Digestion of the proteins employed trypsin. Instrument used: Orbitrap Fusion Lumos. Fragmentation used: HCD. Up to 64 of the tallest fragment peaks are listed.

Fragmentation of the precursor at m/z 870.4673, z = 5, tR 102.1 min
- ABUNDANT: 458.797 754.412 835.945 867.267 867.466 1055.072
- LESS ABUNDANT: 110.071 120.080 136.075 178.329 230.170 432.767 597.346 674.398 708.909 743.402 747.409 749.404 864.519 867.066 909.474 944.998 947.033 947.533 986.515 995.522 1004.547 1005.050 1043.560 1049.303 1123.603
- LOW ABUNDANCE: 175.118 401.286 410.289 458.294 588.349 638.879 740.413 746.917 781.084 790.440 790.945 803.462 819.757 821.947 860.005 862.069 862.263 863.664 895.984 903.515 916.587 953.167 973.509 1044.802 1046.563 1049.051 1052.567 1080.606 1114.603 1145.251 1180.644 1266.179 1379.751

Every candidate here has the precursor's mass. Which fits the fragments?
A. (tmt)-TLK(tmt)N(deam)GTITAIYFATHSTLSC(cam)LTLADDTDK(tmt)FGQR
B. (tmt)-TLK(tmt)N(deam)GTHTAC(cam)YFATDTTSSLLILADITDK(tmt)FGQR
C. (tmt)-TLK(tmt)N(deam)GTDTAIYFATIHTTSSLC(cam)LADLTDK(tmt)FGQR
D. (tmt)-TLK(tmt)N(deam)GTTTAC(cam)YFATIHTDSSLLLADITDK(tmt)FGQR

Option D, (tmt)-TLK(tmt)N(deam)GTTTAC(cam)YFATIHTDSSLLLADITDK(tmt)FGQR. Matching the b and y ions to the spectrum gives 7 for A, 13 for B, 11 for C and 28 for D.

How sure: almost certain, 99%
Fragment ions:
  110.071 Imm-H
  120.080 Imm-F
  136.075 Imm-Y
  175.118 y1
  230.170 tag ion
  401.286 b3(2+)
  432.767 y5(2+)
  458.797 b4(2+)
  588.349 b7(2+)
  597.346 y8(2+)
  638.879 b8(2+)
  674.398 b9(2+)
  746.917 y11(2+)
  749.404 y18(3+)
  754.412 b10(2+)
  781.084 b17(3+)
  803.462 y12(2+)
  835.945 b11(2+)
  860.005 y13(2+)
  864.519 y5
  867.066 p-NH3(5+)
  867.267 p-NH3(5+) 13C
  867.466 p-NH3(5+) 13C2
  903.515 y14(2+)
  909.474 b12(2+)
  916.587 b4
  944.998 b13(2+)
  947.033 y15(2+)
  947.533 y15(2+) 13C
  986.515 b14-H2O(2+)
  995.522 b14(2+)
  1004.547 y16(2+)
  1005.050 y16(2+) 13C
  1043.560 b15-NH3(2+)
  1046.563 y17-NH3(2+)
  1055.072 y17(2+)
  1080.606 y7
  1114.603 y18-H2O(2+)
  1123.603 y18(2+)
  1266.179 y21(2+)
  1379.751 y10